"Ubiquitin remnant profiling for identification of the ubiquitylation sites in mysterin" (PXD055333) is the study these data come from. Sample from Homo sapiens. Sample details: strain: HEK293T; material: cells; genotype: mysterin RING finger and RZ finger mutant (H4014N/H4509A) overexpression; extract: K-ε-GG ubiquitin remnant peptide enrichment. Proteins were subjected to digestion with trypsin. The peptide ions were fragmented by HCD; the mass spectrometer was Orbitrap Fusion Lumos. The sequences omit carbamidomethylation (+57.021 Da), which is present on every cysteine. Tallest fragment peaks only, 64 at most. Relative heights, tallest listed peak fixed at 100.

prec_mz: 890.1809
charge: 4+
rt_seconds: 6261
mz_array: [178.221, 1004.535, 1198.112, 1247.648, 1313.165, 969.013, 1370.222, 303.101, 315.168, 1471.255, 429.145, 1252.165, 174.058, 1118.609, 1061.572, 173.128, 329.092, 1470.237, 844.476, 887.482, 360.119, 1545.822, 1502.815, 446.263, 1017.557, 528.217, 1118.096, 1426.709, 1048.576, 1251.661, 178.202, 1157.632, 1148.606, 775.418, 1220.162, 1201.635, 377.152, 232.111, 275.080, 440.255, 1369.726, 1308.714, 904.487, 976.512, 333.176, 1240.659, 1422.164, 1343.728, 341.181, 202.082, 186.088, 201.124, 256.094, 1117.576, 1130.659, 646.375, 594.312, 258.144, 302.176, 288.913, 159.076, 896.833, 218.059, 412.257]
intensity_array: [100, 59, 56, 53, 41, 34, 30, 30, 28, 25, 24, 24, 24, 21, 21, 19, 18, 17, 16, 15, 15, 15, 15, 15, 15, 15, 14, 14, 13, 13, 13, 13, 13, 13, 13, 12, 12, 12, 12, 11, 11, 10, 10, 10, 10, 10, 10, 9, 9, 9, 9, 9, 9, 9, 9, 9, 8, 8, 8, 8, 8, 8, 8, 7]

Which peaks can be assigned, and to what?
333.176 [y3 +ADK]; 446.263 [y4 +L]; 646.375 [y6 +SI]; 775.418 [y7 +E]; 1017.557 [y8 +K[+114.0429]]; 887.482 [y15++]; 969.013 [y16++ +Y]; 1004.535 [y17++ +A]; 1118.096 [y19++ +NL]; 1198.112 [y20++ +C]; 1247.648 [y21++ +V]; 1313.165 [y22++ +M]; 1470.237 [y25++ +SNL]; 174.058 [b1 +[+42.0106]-M]; 303.101 [b2 +E]; 360.119 [b3 +G]; 315.168 [y3-H2O]; 173.128 [int SI-CO]; 201.124 [int SI]; 202.082 [int SN]; 218.059 [int GC]; 275.080 [int CN]

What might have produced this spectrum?
- [+42.0106]-MEGCVSNLMVCNLAYSGKLEELK[+114.0429]ESILADK [99%]

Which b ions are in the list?
b1, b2 and b3.